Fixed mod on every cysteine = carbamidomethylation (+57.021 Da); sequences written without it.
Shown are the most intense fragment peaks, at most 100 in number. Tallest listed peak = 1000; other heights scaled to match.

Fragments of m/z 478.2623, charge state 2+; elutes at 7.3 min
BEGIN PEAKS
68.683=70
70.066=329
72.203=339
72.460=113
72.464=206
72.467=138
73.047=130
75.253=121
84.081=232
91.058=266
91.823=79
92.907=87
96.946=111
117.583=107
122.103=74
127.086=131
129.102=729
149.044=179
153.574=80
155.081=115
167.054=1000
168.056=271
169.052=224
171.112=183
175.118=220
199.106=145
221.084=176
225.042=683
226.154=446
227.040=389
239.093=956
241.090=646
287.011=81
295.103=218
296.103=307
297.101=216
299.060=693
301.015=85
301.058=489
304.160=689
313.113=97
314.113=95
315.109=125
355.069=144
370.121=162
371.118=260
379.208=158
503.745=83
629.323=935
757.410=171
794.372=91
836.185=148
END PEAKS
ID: TPKPIDER
Certainty: firm
Monoisotopic mass: 954.5134 Da | Precursor mass error: -3.6 ppm | Matched intensity: 22% | Protein match: NADH-quinone oxidoreductase subunit J (nuoJ, A0A0K2G6K4) | Species: Nitrospira moscoviensis | Order not fixed by the main ion series: T1-P2, P4-D6
Annotation:
629.323,y5
304.160,y2
70.066,imm P
84.081,imm K-NH3
175.118,y1
171.112,a2
757.410,y6
379.208,y6^2+
199.106,b2

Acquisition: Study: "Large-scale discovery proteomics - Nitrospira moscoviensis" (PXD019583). Species sampled: Nitrospira moscoviensis. Conditions of this sample: run type: fraction series; strain: M-1; genome: NZ_CP011801.1; material: cells; medium: NOB mineral salts medium with nitrite; setting: membrane bioreactor, steady state; extract: soluble protein fraction, high pH reversed-phase fractionated; fraction: high pH fraction 8. Cleaved with trypsin. Instrument used: Q Exactive.